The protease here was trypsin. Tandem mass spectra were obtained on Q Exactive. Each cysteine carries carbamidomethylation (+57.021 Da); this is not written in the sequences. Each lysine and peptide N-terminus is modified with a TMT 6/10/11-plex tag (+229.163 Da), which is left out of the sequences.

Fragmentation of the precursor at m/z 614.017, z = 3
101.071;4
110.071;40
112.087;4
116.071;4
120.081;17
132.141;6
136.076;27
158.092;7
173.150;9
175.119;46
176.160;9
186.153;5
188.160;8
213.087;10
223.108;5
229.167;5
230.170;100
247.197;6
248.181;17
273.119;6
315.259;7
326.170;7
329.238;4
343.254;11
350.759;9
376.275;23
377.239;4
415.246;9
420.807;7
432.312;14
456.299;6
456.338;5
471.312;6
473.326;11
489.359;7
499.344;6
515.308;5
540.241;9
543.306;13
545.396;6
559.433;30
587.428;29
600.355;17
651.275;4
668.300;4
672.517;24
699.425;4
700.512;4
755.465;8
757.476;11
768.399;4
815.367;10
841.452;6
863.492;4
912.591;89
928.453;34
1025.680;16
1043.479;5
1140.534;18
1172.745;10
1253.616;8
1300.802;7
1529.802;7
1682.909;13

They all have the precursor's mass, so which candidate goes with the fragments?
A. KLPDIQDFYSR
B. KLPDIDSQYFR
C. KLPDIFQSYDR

Answer: C
In terms of matched b and y ions, the counts are 11 for A, 11 for B and 15 for C.

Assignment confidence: near certain
What each peak is:
m/z 101.07: immonium Q
m/z 112.09: immonium R-NH3
m/z 120.08: immonium F
m/z 136.08: immonium Y
m/z 158.09: y1-NH3+
m/z 175.12: y1+
m/z 213.09: internal PD
m/z 230.17: whole tag
m/z 273.12: y2-NH3+
m/z 326.17: internal LPD
m/z 350.76: b2++
m/z 540.24: y4+
m/z 559.43: a1+
m/z 587.43: b1+
m/z 651.28: y5-NH3+
m/z 668.30: y5+
m/z 672.52: a2+
m/z 700.51: b2+
m/z 815.37: y6+
m/z 912.59: b4+
m/z 928.45: y7+
m/z 1025.68: b5+
m/z 1043.48: y8+
m/z 1140.53: y9+
m/z 1172.75: b6+
m/z 1253.62: y10+
m/z 1300.80: b7+